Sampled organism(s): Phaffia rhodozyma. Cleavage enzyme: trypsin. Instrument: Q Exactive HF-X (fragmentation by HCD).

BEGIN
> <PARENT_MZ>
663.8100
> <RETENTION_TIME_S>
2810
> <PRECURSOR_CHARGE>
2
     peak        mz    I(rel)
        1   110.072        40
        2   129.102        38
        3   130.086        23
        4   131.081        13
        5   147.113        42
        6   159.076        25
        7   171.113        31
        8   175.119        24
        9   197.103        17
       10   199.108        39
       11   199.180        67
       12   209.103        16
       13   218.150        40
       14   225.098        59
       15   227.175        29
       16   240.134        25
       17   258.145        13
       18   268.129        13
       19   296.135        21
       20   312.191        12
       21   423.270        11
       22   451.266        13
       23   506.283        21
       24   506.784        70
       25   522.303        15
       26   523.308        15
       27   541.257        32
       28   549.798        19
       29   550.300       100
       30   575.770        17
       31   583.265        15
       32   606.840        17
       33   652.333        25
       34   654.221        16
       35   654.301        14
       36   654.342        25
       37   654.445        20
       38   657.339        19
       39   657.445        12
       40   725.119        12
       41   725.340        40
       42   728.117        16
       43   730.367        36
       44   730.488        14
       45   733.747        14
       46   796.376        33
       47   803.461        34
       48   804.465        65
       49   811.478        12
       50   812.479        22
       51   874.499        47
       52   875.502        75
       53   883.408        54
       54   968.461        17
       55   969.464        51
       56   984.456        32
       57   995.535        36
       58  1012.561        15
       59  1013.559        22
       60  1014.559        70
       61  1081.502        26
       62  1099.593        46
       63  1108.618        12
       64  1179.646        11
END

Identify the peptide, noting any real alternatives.
SASPTSAAAC(cam)FTR
Probability: 99%
Other contenders: nothing close

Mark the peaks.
[(883.408, "y8"), (725.340, "y6"), (796.376, "y7"), (984.456, "y9"), (541.257, "y10(2+)"), (1081.502, "y10"), (159.076, "b2"), (175.119, "y1"), (575.770, "y11-H2O(2+)"), (583.265, "y4"), (654.301, "y5"), (131.081, "a2")]

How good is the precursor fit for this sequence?
Using the theoretical m/z of 663.8090, one obtains an error of +1.5 ppm.